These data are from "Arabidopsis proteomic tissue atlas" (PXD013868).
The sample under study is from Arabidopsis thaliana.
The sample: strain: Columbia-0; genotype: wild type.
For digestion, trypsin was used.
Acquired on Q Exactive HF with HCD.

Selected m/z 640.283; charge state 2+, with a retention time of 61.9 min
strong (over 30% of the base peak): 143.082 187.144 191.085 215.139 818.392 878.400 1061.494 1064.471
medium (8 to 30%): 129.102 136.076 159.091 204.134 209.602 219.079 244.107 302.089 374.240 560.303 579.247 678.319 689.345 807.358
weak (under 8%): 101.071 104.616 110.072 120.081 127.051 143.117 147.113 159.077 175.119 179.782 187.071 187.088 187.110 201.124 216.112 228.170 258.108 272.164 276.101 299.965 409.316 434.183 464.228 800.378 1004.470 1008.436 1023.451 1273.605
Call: SMGWEEGEGLGK
Chance of being right: 0.99
Chemical formula: C54H82N14O20S
Calculated mass: 1278.5551 Da
Observed mass: 1278.551 Da
Labelled peaks:
y1-H2O 129.102
y1 147.113
immonium W 159.091
y2-NH3 187.110
a2 191.085
y2 204.134
b2 219.079
b3 276.101
y4 374.240
y6 560.303
y7 689.345
y8-H2O 800.378
y8 818.392
y9 1004.470
y10 1061.494